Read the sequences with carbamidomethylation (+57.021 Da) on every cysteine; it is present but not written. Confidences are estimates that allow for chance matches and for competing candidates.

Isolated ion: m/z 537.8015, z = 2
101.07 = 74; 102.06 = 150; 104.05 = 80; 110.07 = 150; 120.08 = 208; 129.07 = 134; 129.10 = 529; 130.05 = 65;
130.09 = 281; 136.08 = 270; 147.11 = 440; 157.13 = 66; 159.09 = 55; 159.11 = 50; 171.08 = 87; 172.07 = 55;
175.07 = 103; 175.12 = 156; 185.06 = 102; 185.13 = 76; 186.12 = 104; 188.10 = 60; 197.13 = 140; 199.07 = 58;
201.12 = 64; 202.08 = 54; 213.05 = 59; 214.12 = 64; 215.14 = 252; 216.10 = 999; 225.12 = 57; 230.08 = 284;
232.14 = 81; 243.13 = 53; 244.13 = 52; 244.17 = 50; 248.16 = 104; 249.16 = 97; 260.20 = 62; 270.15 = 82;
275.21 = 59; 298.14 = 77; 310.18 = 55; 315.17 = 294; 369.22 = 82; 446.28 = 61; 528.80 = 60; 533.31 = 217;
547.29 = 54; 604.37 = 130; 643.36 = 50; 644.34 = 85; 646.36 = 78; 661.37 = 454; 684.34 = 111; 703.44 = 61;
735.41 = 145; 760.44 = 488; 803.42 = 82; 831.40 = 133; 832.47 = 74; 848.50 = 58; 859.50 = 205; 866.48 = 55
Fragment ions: 101.07 immonium Q; 175.12 y1; 188.10 a2; 199.07 b2-NH3; 216.10 b2; 232.14 y2; 298.14 b3-NH3; 315.17 b3; 446.28 y4; 533.31 y5; 643.36 y6-H2O; 644.34 y6-NH3; 661.37 y6; 760.44 y7; 859.50 y8
Proposed peptide: TNVVQSTIGR
Assignment confidence: confident, 99%
Runners-up: none
Bonds covered: 7 of 9; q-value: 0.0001; From protein: Phosphatidylinositol-3-phosphatase (SAC1, A0A1D8PEV5); Organism: Candida albicans; Order not shown by the fragments: T1-N2, T7-I8

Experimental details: Taxonomy: Candida albicans. Sample details: material: isolated mitochondria; extract: FASP trypsin digest. The sample was digested using trypsin. Instrument: LTQ Orbitrap Elite (fragmentation by HCD).